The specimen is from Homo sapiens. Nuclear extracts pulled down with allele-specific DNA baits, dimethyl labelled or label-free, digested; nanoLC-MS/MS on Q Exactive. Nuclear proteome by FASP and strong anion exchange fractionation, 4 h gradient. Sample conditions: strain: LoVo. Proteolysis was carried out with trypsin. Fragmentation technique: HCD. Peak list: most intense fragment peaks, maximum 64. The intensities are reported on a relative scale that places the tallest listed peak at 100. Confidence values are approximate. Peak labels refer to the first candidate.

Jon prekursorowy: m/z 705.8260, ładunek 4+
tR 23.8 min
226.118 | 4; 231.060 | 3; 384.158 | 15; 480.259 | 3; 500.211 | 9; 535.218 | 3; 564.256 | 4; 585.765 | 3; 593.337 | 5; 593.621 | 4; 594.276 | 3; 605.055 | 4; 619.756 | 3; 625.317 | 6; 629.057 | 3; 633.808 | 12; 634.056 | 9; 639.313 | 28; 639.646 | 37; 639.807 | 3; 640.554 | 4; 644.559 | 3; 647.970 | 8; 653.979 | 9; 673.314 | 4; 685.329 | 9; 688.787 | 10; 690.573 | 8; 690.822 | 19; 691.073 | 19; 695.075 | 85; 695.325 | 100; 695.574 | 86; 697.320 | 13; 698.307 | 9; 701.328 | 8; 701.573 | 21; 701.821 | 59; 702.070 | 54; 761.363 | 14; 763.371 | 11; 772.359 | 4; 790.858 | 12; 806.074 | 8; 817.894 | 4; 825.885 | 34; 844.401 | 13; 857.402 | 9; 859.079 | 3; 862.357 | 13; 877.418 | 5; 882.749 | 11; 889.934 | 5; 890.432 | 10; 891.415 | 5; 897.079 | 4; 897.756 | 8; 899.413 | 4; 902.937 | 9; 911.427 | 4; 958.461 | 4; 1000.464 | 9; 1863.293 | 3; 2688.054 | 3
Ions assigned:
  480.259 y4
  593.337 y5
  761.363 y12 2+
  825.885 y13 2+
  889.934 y14 2+
  593.621 y14 3+
  958.461 y15 2+
  639.313 y15 3+
  763.371 y18 3+
  806.074 y19 3+
  844.401 y20 3+
  882.749 y21 3+
  585.765 b9 2+
  701.328 precursor-H2O 4+
  701.573 precursor-NH3 4+
  639.646 y15 3+ 13C
  701.821 precursor-NH3 4+ 13C
  702.070 precursor-NH3 4+ 13C2
Sequences that fit:
1) (carb)-MDDKKEDHKEEEQERQELFASR	0.90
Modified residues: carbamylation on the N-terminus
Theoretical neutral mass: 2819.2780 Da
Share of listed intensity explained: 36%
Protein match: Msx2-interacting protein (SPEN, Q96T58)
Protein positions: 1508-1529
Neutral mass: 2819.275 Da
Order not shown by the fragments: K5-D7, E11-E17, F19-R22